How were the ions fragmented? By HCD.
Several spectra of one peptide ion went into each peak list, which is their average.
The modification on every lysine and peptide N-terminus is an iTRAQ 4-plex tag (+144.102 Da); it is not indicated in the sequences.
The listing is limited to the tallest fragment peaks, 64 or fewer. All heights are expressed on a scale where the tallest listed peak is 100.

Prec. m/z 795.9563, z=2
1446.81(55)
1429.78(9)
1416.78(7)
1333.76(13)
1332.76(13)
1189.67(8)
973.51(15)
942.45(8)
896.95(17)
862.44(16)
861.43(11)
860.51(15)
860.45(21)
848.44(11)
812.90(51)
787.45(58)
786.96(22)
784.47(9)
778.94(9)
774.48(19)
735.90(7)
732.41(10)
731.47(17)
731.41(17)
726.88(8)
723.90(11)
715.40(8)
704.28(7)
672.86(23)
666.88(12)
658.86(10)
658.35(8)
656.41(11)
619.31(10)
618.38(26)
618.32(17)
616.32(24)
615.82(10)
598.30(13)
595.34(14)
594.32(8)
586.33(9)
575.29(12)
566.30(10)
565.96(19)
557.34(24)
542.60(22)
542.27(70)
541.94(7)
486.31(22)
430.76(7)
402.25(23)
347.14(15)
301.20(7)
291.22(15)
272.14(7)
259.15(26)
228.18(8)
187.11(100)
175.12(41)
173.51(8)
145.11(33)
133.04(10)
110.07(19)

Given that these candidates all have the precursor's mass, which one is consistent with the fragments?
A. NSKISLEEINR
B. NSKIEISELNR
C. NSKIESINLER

Option B: NSKIEISELNR. Compare the matched b and y ions: 12 for A, 15 for B and 12 for C.

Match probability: 0.99
Peak labels:
m/z 175.12: y1+
m/z 402.25: y3+
m/z 618.32: y5+
m/z 731.41: y6+
m/z 860.45: y7+
m/z 1332.76: y10+
m/z 666.88: y10++
m/z 259.15: b1+
m/z 618.38: b3+
m/z 731.47: b4+
m/z 860.51: b5+
m/z 430.76: b5++
m/z 1189.67: b8+
m/z 595.34: b8++
m/z 1416.78: b10+
m/z 272.14: y2-NH3+
m/z 586.33: b8-H2O++
m/z 787.45: prec-NH3++
m/z 145.11: cleaved tag
m/z 732.41: y6+ M+1
m/z 1333.76: y10+ M+1